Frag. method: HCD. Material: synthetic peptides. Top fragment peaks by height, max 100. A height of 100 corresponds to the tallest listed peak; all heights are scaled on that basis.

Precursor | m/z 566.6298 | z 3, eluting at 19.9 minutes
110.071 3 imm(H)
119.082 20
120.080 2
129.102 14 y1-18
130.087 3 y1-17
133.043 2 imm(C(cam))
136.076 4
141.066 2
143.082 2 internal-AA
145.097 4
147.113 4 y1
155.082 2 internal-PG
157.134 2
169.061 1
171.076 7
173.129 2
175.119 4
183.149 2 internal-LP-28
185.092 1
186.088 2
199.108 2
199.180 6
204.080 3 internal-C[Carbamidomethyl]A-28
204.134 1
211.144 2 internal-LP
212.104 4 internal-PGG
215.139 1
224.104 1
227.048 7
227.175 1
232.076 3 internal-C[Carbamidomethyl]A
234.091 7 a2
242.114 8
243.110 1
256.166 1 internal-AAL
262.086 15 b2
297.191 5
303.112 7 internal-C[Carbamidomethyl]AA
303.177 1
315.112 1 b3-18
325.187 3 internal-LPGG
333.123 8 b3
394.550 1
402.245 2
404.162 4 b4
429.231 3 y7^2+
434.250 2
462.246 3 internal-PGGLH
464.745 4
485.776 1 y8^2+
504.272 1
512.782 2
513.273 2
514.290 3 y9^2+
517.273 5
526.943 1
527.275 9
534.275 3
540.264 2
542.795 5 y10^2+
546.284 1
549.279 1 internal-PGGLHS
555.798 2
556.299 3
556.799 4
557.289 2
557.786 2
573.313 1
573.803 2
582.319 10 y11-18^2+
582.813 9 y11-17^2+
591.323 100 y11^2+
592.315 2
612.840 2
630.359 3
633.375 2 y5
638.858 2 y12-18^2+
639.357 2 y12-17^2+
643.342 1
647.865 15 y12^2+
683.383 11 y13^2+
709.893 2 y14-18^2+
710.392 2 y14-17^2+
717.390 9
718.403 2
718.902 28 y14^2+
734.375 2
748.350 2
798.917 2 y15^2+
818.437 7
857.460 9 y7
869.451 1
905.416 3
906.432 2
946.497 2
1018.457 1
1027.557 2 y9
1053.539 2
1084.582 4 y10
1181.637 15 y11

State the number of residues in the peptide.
It has 16 residues.

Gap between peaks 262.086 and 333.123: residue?
The gap is 71.037, which matches alanine (A), residue mass 71.037.

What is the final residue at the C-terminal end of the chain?
Lysine, symbol K.

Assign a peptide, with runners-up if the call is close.
TC[Carbamidomethyl]AALPGGLHSTRQTK, high

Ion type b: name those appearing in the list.
b2, b3 and b4.

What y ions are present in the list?
y1, y5, y7, y8, y9, y10, y11, y12, y13, y14 and y15.